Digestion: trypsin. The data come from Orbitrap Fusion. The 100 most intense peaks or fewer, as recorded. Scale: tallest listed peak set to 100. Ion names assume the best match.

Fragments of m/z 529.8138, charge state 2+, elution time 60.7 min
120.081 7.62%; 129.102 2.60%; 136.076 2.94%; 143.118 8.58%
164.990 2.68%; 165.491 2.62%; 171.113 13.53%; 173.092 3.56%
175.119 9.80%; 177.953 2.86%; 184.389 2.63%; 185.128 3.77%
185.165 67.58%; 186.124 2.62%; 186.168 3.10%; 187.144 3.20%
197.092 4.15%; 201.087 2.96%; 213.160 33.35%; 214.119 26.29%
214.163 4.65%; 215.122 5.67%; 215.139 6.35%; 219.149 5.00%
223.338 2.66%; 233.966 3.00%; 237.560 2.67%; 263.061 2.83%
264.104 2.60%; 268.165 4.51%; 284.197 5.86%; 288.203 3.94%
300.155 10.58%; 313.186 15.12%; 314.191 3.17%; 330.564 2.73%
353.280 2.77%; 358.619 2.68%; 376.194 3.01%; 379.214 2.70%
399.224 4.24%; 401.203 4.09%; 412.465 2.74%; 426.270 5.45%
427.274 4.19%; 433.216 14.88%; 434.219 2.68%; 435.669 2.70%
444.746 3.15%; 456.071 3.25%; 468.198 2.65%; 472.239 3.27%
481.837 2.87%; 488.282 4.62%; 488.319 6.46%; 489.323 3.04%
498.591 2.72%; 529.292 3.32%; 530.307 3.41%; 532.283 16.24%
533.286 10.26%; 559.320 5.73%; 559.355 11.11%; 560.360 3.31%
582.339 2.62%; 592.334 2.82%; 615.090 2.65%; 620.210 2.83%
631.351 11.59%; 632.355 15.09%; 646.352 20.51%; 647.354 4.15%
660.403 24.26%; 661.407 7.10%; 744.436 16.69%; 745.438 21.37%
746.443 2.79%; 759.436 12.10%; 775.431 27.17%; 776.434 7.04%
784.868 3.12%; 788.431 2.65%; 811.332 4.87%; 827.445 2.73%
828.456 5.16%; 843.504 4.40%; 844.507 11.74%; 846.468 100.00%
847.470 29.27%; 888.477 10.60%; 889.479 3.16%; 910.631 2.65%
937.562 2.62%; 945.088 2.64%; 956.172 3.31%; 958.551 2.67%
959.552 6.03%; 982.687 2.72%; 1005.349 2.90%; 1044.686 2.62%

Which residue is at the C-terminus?
R = arginine.

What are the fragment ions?
173.092 int. TA | 175.119 y1 | 185.128 int. LA | 185.165 a2 | 186.168 a2 M+1 | 187.144 int. TL-CO | 213.160 b2 | 214.163 b2 M+1 | 215.139 int. TL | 284.197 b3 | 300.155 int. LAD | 379.214 y7-H2O++ | 399.224 b4 | 401.203 int. LADT | 488.319 y4 | 489.323 y4 M+1 | 559.355 y5 | 560.360 y5 M+1 | 660.403 y6 | 661.407 y6 M+1 | 775.431 y7 | 776.434 y7 M+1 | 828.456 y8-H2O | 846.468 y8 | 847.470 y8 M+1 | 959.552 y9

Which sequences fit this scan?
VLADTATLVR
How sure: 0.99

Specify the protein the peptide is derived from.
Ribosomal RNA-processing protein 43 (CHLRE_10g440900v5, A0A2K3DAH0), residues 307 to 316.

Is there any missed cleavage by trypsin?
No missed cleavages.

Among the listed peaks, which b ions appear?
b2, b3 and b4.

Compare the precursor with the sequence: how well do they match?
We calculate m/z 529.8139, so the error is -0.1 ppm.